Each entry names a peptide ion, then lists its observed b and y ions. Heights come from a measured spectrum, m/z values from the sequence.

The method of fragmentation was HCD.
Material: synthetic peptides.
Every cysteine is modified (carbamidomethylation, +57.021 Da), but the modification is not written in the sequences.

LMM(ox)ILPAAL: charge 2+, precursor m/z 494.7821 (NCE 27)
132.102	100	y1
203.139	38	y2
371.229	16	y4
505.251	22	b4
618.335	59	b5
786.425	54	b7
857.462	41	b8

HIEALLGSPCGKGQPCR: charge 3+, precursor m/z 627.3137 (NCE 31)
175.119	13	y1
251.150	83	b2
339.203	7	b6^2
367.713	2	b7^2
373.192	6	y6^2
380.193	11	b3
401.703	3	y7^2
432.202	42	y3
451.230	22	b4
481.718	14	y8^2
530.245	100	y9^2
560.261	6	y4
564.314	43	b5
573.761	22	y10^2
602.271	31	y11^2
617.282	62	y5
658.814	28	y12^2
660.840	2	b13^2
677.398	19	b6
715.356	22	y13^2
724.869	8	b14^2
734.420	19	b7
745.377	11	y6
750.874	22	y14^2
802.399	42	y7
815.395	88	y15^2
821.452	22	b8
871.937	22	y16^2
962.430	18	y8
1059.482	56	y9
1146.514	11	y10
1203.536	33	y11
1316.620	8	y12

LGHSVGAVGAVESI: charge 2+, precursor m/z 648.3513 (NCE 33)
110.071	8	Imm-H
132.102	36	y1
171.113	4	b2
219.134	70	y2
308.172	9	b3
348.177	9	y3
361.203	2	b8^2
389.714	19	b9^2
395.204	10	b4
425.233	33	b10^2
447.245	2	y4
474.767	7	b11^2
494.272	13	b5
539.288	3	b12^2
551.294	10	b6
575.304	1	y6
582.804	2	b13^2
622.331	29	b7
674.372	1	y7
721.399	34	b8
778.421	35	b9
849.458	100	b10
948.526	33	b11
1077.569	17	b12
1164.601	2	b13

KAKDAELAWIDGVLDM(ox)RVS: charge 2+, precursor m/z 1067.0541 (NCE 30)
106.050	10	y1
200.139	18	b2
328.234	25	b3
443.261	27	b4
508.255	83	y4
514.298	16	b5
623.282	18	y5
643.341	60	b6
699.375	10	b13^2
736.366	25	y6
756.425	76	b7
813.430	6	b15^2
827.462	95	b8
892.456	100	y8
967.488	34	y17^2
1003.007	11	y18^2
1007.483	42	y9
1013.541	53	b9
1014.533	29	b18^2
1120.567	39	y10
1126.625	39	b10
1241.652	40	b11
1306.646	46	y11
1377.683	26	y12
1490.767	9	y13

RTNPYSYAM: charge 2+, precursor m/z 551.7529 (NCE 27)
150.058	65	y1
221.095	47	y2
235.130	2	b4^2
316.661	7	b5^2
360.177	14	b6^2
372.199	14	b3
384.159	5	y3
441.709	2	b7^2
469.252	1	b4
471.191	2	y4
477.227	7	b8^2
632.315	19	b5
719.347	48	b6
731.307	4	y6
882.410	100	b7
953.448	77	b8

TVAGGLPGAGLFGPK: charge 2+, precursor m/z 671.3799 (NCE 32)
147.113	13	y1
201.123	23	b2
272.160	4	b3
301.187	4	y3
386.203	4	b5
422.240	14	y9^2
448.255	6	y4
499.287	3	b6
618.361	6	y6
746.420	6	y8
843.472	100	y9
1013.578	6	y11
1070.599	12	y12
1141.636	24	y13

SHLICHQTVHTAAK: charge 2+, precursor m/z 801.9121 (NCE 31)
147.113	5	y1
218.150	9	y2
225.098	92	b2
289.187	17	y3
338.182	100	b3
390.235	24	y4
451.266	18	b4
489.235	3	b8^2
496.767	2	y9^2
527.294	23	y5
576.783	5	y10^2
607.298	17	b10^2
611.297	8	b5
626.362	6	y6
633.325	4	y11^2
657.822	13	b11^2
689.867	20	y12^2
693.341	17	b12^2
727.410	10	y7
728.859	20	b13^2
748.356	7	b6
758.396	9	y13^2
855.468	10	y8
876.414	11	b7
977.462	8	b8
992.527	20	y9
1076.531	15	b9
1152.558	43	y10
1213.589	7	b10
1265.642	32	y11
1314.637	2	b11
1378.726	17	y12

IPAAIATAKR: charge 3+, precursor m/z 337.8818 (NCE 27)
175.119	15	y1
187.629	2	y3^2
211.144	5	b2
238.153	8	y4^2
273.672	9	y5^2
303.214	9	y2
330.214	19	y6^2
353.218	18	b4
365.732	31	y7^2
374.251	19	y3
401.251	53	y8^2
449.777	57	y9^2
466.302	1	b5
475.299	39	y4
546.336	100	y5
659.420	42	y6
730.457	62	y7
801.494	46	y8